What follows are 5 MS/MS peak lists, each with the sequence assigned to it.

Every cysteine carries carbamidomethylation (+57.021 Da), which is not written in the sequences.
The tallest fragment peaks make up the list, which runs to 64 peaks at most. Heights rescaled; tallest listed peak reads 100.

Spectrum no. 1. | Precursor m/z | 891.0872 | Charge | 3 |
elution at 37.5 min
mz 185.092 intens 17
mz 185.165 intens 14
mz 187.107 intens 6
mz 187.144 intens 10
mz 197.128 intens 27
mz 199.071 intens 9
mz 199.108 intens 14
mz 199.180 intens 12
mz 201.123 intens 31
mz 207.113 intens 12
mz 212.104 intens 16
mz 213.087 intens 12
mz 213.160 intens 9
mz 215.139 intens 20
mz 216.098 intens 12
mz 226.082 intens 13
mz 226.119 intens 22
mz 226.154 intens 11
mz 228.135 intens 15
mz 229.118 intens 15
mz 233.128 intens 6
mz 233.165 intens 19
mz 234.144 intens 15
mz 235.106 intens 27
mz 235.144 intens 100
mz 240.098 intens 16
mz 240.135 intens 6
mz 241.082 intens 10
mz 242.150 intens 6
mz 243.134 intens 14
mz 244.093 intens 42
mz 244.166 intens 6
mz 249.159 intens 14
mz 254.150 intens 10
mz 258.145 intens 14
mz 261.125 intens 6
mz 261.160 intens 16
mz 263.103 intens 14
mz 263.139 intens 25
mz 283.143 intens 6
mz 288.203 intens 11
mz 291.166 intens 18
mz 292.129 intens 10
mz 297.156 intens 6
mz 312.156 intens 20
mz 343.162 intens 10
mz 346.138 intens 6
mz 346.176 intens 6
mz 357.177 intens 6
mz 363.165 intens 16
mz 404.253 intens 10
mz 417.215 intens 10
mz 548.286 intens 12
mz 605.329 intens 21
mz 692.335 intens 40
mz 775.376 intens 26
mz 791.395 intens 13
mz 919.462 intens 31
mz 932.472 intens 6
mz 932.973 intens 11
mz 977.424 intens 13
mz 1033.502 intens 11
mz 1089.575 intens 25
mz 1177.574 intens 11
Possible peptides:
1) YVLDDSDGLGREFDGIGAVSGGGATSR: good, 90%
PTMs: none | Bond coverage: 8 of 26 | Residues whose order the peaks leave open: Y1-V2, L3-D5, S6-D7, G8-D14, G15-I16, G17-A18, S20-G21, G22-R27
Assigned peaks:
mz 185.092 intens 17 [?]
mz 185.165 intens 14 [?]
mz 187.107 intens 6 [?]
mz 187.144 intens 10 [?]
mz 197.128 intens 27 [?]
mz 199.071 intens 9 [?]
mz 199.108 intens 14 [?]
mz 199.180 intens 12 [?]
mz 201.123 intens 31 [?]
mz 207.113 intens 12 [?]
mz 212.104 intens 16 [?]
mz 213.087 intens 12 [?]
mz 213.160 intens 9 [?]
mz 215.139 intens 20 [?]
mz 216.098 intens 12 [?]
mz 226.082 intens 13 [?]
mz 226.119 intens 22 [?]
mz 226.154 intens 11 [?]
mz 228.135 intens 15 [int GLG]
mz 229.118 intens 15 [?]
mz 233.128 intens 6 [?]
mz 233.165 intens 19 [?]
mz 234.144 intens 15 [?]
mz 235.106 intens 27 [?]
mz 235.144 intens 100 [a2]
mz 240.098 intens 16 [?]
mz 240.135 intens 6 [int AVS-H2O]
mz 241.082 intens 10 [?]
mz 242.150 intens 6 [int IGA]
mz 243.134 intens 14 [?]
mz 244.093 intens 42 [?]
mz 244.166 intens 6 [?]
mz 249.159 intens 14 [?]
mz 254.150 intens 10 [?]
mz 258.145 intens 14 [int AVS]
mz 261.125 intens 6 [?]
mz 261.160 intens 16 [?]
mz 263.103 intens 14 [?]
mz 263.139 intens 25 [b2]
mz 283.143 intens 6 [?]
mz 288.203 intens 11 [?]
mz 291.166 intens 18 [?]
mz 292.129 intens 10 [?]
mz 297.156 intens 6 [?]
mz 312.156 intens 20 [?]
mz 343.162 intens 10 [int DGLG]
mz 346.138 intens 6 [?]
mz 346.176 intens 6 [y3-NH3]
mz 357.177 intens 6 [?]
mz 363.165 intens 16 [?]
mz 404.253 intens 10 [?]
mz 417.215 intens 10 [y4-NH3]
mz 548.286 intens 12 [y6]
mz 605.329 intens 21 [?]
mz 692.335 intens 40 [y8]
mz 775.376 intens 26 [?]
mz 791.395 intens 13 [y9]
mz 919.462 intens 31 [y11]
mz 932.472 intens 6 [y20 2+]
mz 932.973 intens 11 [y20 2+ isotope]
mz 977.424 intens 13 [?]
mz 1033.502 intens 11 [y22 2+]
mz 1089.575 intens 25 [y13]
mz 1177.574 intens 11 [?]

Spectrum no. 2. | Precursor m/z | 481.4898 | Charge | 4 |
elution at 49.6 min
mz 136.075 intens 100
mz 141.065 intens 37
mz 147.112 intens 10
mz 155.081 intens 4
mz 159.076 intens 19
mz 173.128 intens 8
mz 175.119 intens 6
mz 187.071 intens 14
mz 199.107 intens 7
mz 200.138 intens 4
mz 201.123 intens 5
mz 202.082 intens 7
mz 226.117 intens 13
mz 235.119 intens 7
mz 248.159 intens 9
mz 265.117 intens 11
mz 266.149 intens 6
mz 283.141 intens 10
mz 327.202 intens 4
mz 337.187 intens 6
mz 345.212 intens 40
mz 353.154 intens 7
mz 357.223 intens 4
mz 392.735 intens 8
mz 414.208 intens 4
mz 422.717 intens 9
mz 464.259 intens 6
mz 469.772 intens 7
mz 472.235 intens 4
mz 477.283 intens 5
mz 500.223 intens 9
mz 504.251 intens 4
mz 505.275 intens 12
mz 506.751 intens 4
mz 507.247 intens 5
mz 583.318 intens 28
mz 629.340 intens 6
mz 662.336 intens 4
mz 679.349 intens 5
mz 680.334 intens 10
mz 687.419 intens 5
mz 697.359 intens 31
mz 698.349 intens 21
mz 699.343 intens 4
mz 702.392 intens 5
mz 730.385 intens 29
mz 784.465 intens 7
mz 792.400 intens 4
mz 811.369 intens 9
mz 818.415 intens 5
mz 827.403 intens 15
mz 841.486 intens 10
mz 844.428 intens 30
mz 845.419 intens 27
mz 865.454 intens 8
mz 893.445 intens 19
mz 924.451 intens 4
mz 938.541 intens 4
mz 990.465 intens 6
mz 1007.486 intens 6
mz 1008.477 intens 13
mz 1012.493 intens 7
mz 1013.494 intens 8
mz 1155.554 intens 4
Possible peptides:
1) ADTVRPEFYFNTHPTK: firm, 99%
PTMs: none | Bond coverage: 9 of 15 | Residues whose order the peaks leave open: A1-D2, V4-F8, T12-H13
Assigned peaks:
mz 136.075 intens 100 [imm Y]
mz 141.065 intens 37 [?]
mz 147.112 intens 10 [y1]
mz 155.081 intens 4 [?]
mz 159.076 intens 19 [a2]
mz 173.128 intens 8 [int TV-CO]
mz 175.119 intens 6 [?]
mz 187.071 intens 14 [b2]
mz 199.107 intens 7 [int PT]
mz 200.138 intens 4 [?]
mz 201.123 intens 5 [int TV]
mz 202.082 intens 7 [?]
mz 226.117 intens 13 [?]
mz 235.119 intens 7 [int HP]
mz 248.159 intens 9 [y2]
mz 265.117 intens 11 [?]
mz 266.149 intens 6 [?]
mz 283.141 intens 10 [?]
mz 327.202 intens 4 [y3-H2O]
mz 337.187 intens 6 [?]
mz 345.212 intens 40 [y3]
mz 353.154 intens 7 [int NTH]
mz 357.223 intens 4 [int TVR]
mz 392.735 intens 8 [?]
mz 414.208 intens 4 [y7-NH3 2+]
mz 422.717 intens 9 [y7 2+]
mz 464.259 intens 6 [y4-H2O]
mz 469.772 intens 7 [?]
mz 472.235 intens 4 [?]
mz 477.283 intens 5 [?]
mz 500.223 intens 9 [int FNTH]
mz 504.251 intens 4 [y8 2+]
mz 505.275 intens 12 [?]
mz 506.751 intens 4 [?]
mz 507.247 intens 5 [?]
mz 583.318 intens 28 [y5]
mz 629.340 intens 6 [?]
mz 662.336 intens 4 [?]
mz 679.349 intens 5 [y6-H2O]
mz 680.334 intens 10 [y6-NH3]
mz 687.419 intens 5 [?]
mz 697.359 intens 31 [y6]
mz 698.349 intens 21 [?]
mz 699.343 intens 4 [?]
mz 702.392 intens 5 [?]
mz 730.385 intens 29 [?]
mz 784.465 intens 7 [?]
mz 792.400 intens 4 [?]
mz 811.369 intens 9 [?]
mz 818.415 intens 5 [y13 2+]
mz 827.403 intens 15 [y7-NH3]
mz 841.486 intens 10 [?]
mz 844.428 intens 30 [y7]
mz 845.419 intens 27 [?]
mz 865.454 intens 8 [?]
mz 893.445 intens 19 [?]
mz 924.451 intens 4 [?]
mz 938.541 intens 4 [?]
mz 990.465 intens 6 [y8-NH3]
mz 1007.486 intens 6 [y8]
mz 1008.477 intens 13 [?]
mz 1012.493 intens 7 [?]
mz 1013.494 intens 8 [?]
mz 1155.554 intens 4 [?]

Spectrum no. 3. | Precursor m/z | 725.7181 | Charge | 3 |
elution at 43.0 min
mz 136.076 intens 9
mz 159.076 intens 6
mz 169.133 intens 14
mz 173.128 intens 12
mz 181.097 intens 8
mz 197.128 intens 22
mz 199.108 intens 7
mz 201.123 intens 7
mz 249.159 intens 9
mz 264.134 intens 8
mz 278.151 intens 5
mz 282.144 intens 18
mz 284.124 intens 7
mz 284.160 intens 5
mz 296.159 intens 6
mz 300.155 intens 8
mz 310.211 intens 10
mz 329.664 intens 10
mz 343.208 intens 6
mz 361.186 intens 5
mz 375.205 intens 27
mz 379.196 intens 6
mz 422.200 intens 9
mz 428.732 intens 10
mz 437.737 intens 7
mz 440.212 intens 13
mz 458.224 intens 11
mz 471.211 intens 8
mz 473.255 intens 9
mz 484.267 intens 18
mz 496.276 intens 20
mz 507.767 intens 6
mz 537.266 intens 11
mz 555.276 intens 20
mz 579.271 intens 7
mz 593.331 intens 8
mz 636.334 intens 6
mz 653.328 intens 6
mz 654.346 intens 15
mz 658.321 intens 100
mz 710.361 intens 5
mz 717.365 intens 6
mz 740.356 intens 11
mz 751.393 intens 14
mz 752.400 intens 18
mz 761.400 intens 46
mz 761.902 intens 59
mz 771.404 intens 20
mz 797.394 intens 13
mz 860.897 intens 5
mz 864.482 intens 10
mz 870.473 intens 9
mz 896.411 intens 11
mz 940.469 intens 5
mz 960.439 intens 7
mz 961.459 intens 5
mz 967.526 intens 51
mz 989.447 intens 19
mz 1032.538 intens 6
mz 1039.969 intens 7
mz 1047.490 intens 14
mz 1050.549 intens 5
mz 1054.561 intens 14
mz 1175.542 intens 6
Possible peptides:
1) SAPTTPVPPTTASPVIPGEPMK: firm, 99%
PTMs: none | Bond coverage: 13 of 21 | Residues whose order the peaks leave open: S1-A2, P3-T5, P9-T11, P17-E19, M21-K22
Assigned peaks:
mz 136.076 intens 9 [?]
mz 159.076 intens 6 [b2]
mz 169.133 intens 14 [int PV-CO]
mz 173.128 intens 12 [?]
mz 181.097 intens 8 [int PT-H2O]
mz 197.128 intens 22 [int PV]
mz 199.108 intens 7 [int PT]
mz 201.123 intens 7 [?]
mz 249.159 intens 9 [?]
mz 264.134 intens 8 [?]
mz 278.151 intens 5 [y2]
mz 282.144 intens 18 [int PTT-H2O]
mz 284.124 intens 7 [int PGE]
mz 284.160 intens 5 [int SPV]
mz 296.159 intens 6 [int PPT]
mz 300.155 intens 8 [int PTT]
mz 310.211 intens 10 [int PVI]
mz 329.664 intens 10 [y6 2+]
mz 343.208 intens 6 [?]
mz 361.186 intens 5 [?]
mz 375.205 intens 27 [y3]
mz 379.196 intens 6 [?]
mz 422.200 intens 9 [?]
mz 428.732 intens 10 [?]
mz 437.737 intens 7 [?]
mz 440.212 intens 13 [b5-H2O]
mz 458.224 intens 11 [b5]
mz 471.211 intens 8 [?]
mz 473.255 intens 9 [?]
mz 484.267 intens 18 [y9 2+]
mz 496.276 intens 20 [int PTTPV]
mz 507.767 intens 6 [?]
mz 537.266 intens 11 [b6-H2O]
mz 555.276 intens 20 [b6]
mz 579.271 intens 7 [?]
mz 593.331 intens 8 [int PTTPVP]
mz 636.334 intens 6 [b7-H2O]
mz 653.328 intens 6 [?]
mz 654.346 intens 15 [b7]
mz 658.321 intens 100 [y6]
mz 710.361 intens 5 [?]
mz 717.365 intens 6 [?]
mz 740.356 intens 11 [?]
mz 751.393 intens 14 [b8]
mz 752.400 intens 18 [y15-H2O 2+]
mz 761.400 intens 46 [y15 2+]
mz 761.902 intens 59 [y15 2+ isotope]
mz 771.404 intens 20 [y7]
mz 797.394 intens 13 [?]
mz 860.897 intens 5 [?]
mz 864.482 intens 10 [?]
mz 870.473 intens 9 [y8]
mz 896.411 intens 11 [?]
mz 940.469 intens 5 [?]
mz 960.439 intens 7 [?]
mz 961.459 intens 5 [?]
mz 967.526 intens 51 [y9]
mz 989.447 intens 19 [?]
mz 1032.538 intens 6 [b11-H2O]
mz 1039.969 intens 7 [?]
mz 1047.490 intens 14 [?]
mz 1050.549 intens 5 [b11]
mz 1054.561 intens 14 [y10]
mz 1175.542 intens 6 [?]

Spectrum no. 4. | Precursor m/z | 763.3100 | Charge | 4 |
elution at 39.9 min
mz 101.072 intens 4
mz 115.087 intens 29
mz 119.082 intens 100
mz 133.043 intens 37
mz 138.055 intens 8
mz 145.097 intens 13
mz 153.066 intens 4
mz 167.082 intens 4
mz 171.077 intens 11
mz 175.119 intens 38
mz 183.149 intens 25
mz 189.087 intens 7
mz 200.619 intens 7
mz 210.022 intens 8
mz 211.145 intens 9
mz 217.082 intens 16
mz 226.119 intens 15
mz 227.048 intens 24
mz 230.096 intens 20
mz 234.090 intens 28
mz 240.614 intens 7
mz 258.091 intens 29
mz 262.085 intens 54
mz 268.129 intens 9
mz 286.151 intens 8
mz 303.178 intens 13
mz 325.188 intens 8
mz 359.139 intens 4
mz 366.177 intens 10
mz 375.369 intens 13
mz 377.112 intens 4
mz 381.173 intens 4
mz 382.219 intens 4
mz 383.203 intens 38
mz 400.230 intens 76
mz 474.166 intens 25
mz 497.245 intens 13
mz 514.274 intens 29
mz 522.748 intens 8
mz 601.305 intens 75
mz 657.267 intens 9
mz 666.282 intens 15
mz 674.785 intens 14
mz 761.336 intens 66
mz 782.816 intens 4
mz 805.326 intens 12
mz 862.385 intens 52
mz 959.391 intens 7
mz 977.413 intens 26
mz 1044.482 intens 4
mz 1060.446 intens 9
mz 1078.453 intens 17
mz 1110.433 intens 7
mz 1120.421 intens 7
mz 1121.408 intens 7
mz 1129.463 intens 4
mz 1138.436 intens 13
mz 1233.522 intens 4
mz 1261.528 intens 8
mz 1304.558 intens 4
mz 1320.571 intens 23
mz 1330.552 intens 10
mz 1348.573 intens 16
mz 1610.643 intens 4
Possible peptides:
1) RTCPLNM(+15.99)QHQECGSPCTDTCSNPQR: good, 90%
PTMs: oxidation on M7 | Bond coverage: 9 of 24 | Residues whose order the peaks leave open: R1-C16
Assigned peaks:
mz 101.072 intens 4 [imm Q]
mz 115.087 intens 29 [?]
mz 119.082 intens 100 [?]
mz 133.043 intens 37 [imm C(cam)]
mz 138.055 intens 8 [?]
mz 145.097 intens 13 [?]
mz 153.066 intens 4 [?]
mz 167.082 intens 4 [?]
mz 171.077 intens 11 [?]
mz 175.119 intens 38 [y1]
mz 183.149 intens 25 [int PL-CO]
mz 189.087 intens 7 [int TD-CO]
mz 200.619 intens 7 [y3 2+]
mz 210.022 intens 8 [?]
mz 211.145 intens 9 [int PL]
mz 217.082 intens 16 [int TD]
mz 226.119 intens 15 [int PQ]
mz 227.048 intens 24 [?]
mz 230.096 intens 20 [int CP-CO]
mz 234.090 intens 28 [int TC-CO]
mz 240.614 intens 7 [?]
mz 258.091 intens 29 [int CP]
mz 262.085 intens 54 [int TC]
mz 268.129 intens 9 [?]
mz 286.151 intens 8 [y2-NH3]
mz 303.178 intens 13 [y2]
mz 325.188 intens 8 [int PLN]
mz 359.139 intens 4 [int TCP]
mz 366.177 intens 10 [?]
mz 375.369 intens 13 [?]
mz 377.112 intens 4 [int CTD]
mz 381.173 intens 4 [y6 2+]
mz 382.219 intens 4 [y3-H2O]
mz 383.203 intens 38 [y3-NH3]
mz 400.230 intens 76 [y3]
mz 474.166 intens 25 [int PCTD]
mz 497.245 intens 13 [y4-NH3]
mz 514.274 intens 29 [y4]
mz 522.748 intens 8 [?]
mz 601.305 intens 75 [y5]
mz 657.267 intens 9 [?]
mz 666.282 intens 15 [?]
mz 674.785 intens 14 [?]
mz 761.336 intens 66 [y6]
mz 782.816 intens 4 [?]
mz 805.326 intens 12 [?]
mz 862.385 intens 52 [y7]
mz 959.391 intens 7 [?]
mz 977.413 intens 26 [y8]
mz 1044.482 intens 4 [?]
mz 1060.446 intens 9 [y9-H2O]
mz 1078.453 intens 17 [y9]
mz 1110.433 intens 7 [?]
mz 1120.421 intens 7 [?]
mz 1121.408 intens 7 [?]
mz 1129.463 intens 4 [?]
mz 1138.436 intens 13 [?]
mz 1233.522 intens 4 [?]
mz 1261.528 intens 8 [?]
mz 1304.558 intens 4 [?]
mz 1320.571 intens 23 [?]
mz 1330.552 intens 10 [?]
mz 1348.573 intens 16 [?]
mz 1610.643 intens 4 [?]

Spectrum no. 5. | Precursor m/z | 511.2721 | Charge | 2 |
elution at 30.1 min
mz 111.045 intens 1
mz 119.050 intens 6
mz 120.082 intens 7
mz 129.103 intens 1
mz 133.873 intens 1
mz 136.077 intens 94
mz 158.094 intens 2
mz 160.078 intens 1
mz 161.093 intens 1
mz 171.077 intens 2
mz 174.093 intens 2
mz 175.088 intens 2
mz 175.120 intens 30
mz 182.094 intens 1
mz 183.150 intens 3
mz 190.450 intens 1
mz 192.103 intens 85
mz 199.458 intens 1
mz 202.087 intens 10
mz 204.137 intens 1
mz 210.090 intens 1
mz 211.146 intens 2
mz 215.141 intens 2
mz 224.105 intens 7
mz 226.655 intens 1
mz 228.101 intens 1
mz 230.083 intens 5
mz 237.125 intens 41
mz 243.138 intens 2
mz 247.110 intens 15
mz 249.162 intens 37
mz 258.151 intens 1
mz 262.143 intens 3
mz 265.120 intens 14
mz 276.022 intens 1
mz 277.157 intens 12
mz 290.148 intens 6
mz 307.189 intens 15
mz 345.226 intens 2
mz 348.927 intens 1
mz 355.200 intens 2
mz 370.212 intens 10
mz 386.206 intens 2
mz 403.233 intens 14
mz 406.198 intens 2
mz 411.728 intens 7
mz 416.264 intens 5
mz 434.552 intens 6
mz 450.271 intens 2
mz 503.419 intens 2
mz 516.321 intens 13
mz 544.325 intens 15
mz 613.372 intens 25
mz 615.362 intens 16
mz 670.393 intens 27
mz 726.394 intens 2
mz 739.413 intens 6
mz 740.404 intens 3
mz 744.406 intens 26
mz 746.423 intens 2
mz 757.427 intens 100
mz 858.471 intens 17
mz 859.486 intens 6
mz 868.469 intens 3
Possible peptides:
1) YTSGPLLDR: firm, 99%
PTMs: none | Bond coverage: 8 of 8 | Residues whose order the peaks leave open: none
Assigned peaks:
mz 111.045 intens 1 [?]
mz 119.050 intens 6 [?]
mz 120.082 intens 7 [?]
mz 129.103 intens 1 [?]
mz 133.873 intens 1 [?]
mz 136.077 intens 94 [imm Y]
mz 158.094 intens 2 [y1-NH3]
mz 160.078 intens 1 [?]
mz 161.093 intens 1 [?]
mz 171.077 intens 2 [?]
mz 174.093 intens 2 [?]
mz 175.088 intens 2 [?]
mz 175.120 intens 30 [y1]
mz 182.094 intens 1 [?]
mz 183.150 intens 3 [int PL-CO]
mz 190.450 intens 1 [?]
mz 192.103 intens 85 [?]
mz 199.458 intens 1 [?]
mz 202.087 intens 10 [?]
mz 204.137 intens 1 [?]
mz 210.090 intens 1 [?]
mz 211.146 intens 2 [int PL]
mz 215.141 intens 2 [?]
mz 224.105 intens 7 [?]
mz 226.655 intens 1 [?]
mz 228.101 intens 1 [?]
mz 230.083 intens 5 [?]
mz 237.125 intens 41 [a2]
mz 243.138 intens 2 [?]
mz 247.110 intens 15 [b2-H2O]
mz 249.162 intens 37 [?]
mz 258.151 intens 1 [?]
mz 262.143 intens 3 [?]
mz 265.120 intens 14 [b2]
mz 276.022 intens 1 [?]
mz 277.157 intens 12 [?]
mz 290.148 intens 6 [y2]
mz 307.189 intens 15 [y5 2+]
mz 345.226 intens 2 [?]
mz 348.927 intens 1 [?]
mz 355.200 intens 2 [int SGPL]
mz 370.212 intens 10 [y7-H2O 2+]
mz 386.206 intens 2 [y3-NH3]
mz 403.233 intens 14 [y3]
mz 406.198 intens 2 [?]
mz 411.728 intens 7 [?]
mz 416.264 intens 5 [?]
mz 434.552 intens 6 [?]
mz 450.271 intens 2 [?]
mz 503.419 intens 2 [?]
mz 516.321 intens 13 [y4]
mz 544.325 intens 15 [?]
mz 613.372 intens 25 [y5]
mz 615.362 intens 16 [?]
mz 670.393 intens 27 [y6]
mz 726.394 intens 2 [?]
mz 739.413 intens 6 [y7-H2O]
mz 740.404 intens 3 [y7-NH3]
mz 744.406 intens 26 [?]
mz 746.423 intens 2 [?]
mz 757.427 intens 100 [y7]
mz 858.471 intens 17 [y8]
mz 859.486 intens 6 [?]
mz 868.469 intens 3 [?]

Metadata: Sampled organism(s): Homo sapiens. Which fragmentation method? HCD.